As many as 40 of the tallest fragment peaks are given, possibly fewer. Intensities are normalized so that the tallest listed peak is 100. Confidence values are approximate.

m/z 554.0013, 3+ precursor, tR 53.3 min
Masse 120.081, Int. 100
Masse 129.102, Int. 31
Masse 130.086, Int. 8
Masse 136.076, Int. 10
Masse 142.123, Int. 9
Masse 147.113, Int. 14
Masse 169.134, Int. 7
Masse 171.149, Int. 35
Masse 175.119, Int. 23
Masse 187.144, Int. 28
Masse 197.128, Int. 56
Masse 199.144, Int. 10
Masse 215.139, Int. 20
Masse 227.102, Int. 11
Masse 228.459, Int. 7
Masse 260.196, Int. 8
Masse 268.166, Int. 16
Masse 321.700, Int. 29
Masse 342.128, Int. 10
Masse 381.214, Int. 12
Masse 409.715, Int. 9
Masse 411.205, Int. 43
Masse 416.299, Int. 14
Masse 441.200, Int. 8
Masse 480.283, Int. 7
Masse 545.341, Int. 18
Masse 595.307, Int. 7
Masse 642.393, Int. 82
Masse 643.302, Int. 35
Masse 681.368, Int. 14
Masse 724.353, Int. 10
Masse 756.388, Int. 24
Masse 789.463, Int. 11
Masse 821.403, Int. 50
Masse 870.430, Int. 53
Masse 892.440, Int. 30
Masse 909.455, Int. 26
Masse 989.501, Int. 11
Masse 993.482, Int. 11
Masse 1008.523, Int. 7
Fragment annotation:
mz,ion
147.113,y1
260.196,y2
187.144,y3++
681.368,b6
409.715,b7++
129.102,y1-H2O
130.086,y1-NH3
Top candidate: RQPEAVHLLDKILK - fairly high, 90%
Modifications: none
From protein: Nuclear pore complex protein Nup205 (NUP205, Q92621)
Position in protein: 31-44
Protein's organism: Homo sapiens
Likely co-fragmented peptide: LTAPEDVFSK (2+, m/z 553.79): b2 215.139, y3 381.214, y4 480.283, y5 595.307, y6 724.353, y7 821.403, y8 892.440, y9 993.482

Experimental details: Sample origin: Homo sapiens. Experimental condition: strain: HEK-293T; material: nuclear extract; extract: mNeonGreen-Trap immunoprecipitation. Digestion protease: trypsin. Spectra were acquired by HCD fragmentation; the instrument was Orbitrap Exploris 480.